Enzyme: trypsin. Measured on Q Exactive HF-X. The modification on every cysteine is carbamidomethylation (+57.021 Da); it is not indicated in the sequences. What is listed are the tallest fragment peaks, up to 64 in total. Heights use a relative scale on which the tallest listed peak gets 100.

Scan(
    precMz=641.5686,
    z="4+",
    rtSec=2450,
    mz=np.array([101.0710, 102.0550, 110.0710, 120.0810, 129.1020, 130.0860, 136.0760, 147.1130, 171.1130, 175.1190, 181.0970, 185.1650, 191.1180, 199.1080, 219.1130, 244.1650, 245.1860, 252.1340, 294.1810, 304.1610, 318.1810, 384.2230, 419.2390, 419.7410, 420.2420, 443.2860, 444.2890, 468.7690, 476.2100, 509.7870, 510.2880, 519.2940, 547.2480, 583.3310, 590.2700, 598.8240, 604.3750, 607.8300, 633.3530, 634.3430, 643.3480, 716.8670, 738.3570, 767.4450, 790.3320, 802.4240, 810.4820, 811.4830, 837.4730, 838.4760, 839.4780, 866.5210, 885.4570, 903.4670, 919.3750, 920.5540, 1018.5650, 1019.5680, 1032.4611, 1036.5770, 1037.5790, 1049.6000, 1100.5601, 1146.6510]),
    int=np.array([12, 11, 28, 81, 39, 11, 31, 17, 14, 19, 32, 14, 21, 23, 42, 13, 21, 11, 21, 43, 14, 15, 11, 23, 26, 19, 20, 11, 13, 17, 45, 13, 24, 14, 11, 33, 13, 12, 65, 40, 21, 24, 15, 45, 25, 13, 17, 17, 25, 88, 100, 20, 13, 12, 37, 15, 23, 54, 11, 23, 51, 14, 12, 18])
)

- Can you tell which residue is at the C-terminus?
  Arginine (R).

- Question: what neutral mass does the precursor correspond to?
  Applying (m/z − 1.00728) × 4 yields 2562.245 Da.

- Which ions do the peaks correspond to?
  175.1190 = y1 +R; 304.1610 = y2 +E; 476.2100 = y4 +GD; 547.2480 = y5 +A; 790.3320 = y7 +NE; 919.3750 = y8 +E; 1032.4611 = y9 +I; 590.2700 = b5; 802.4240 = b7 +IV; 903.4670 = b8 +T; 607.8300 = b11++ +PLT; 643.3480 = b12++ +A; 716.8670 = b13++ +M[Oxidation]; 885.4570 = b8-H2O; 598.8240 = b11-H2O++; 634.3430 = b12-H2O++; 102.0550 = immonium E; 110.0710 = immonium H

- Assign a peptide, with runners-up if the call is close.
  SLDHHIVTPLTAM[Oxidation]VIENEAGDER - 99%

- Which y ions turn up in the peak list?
  y1, y2, y4, y5, y7, y8 and y9.

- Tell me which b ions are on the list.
  b5, b7, b8, b11, b12 and b13.

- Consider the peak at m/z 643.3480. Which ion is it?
  The annotation at m/z 643.3480 is b12++, which stands for the first 12 residues (SLDHHIVTPLTA), charge 2+.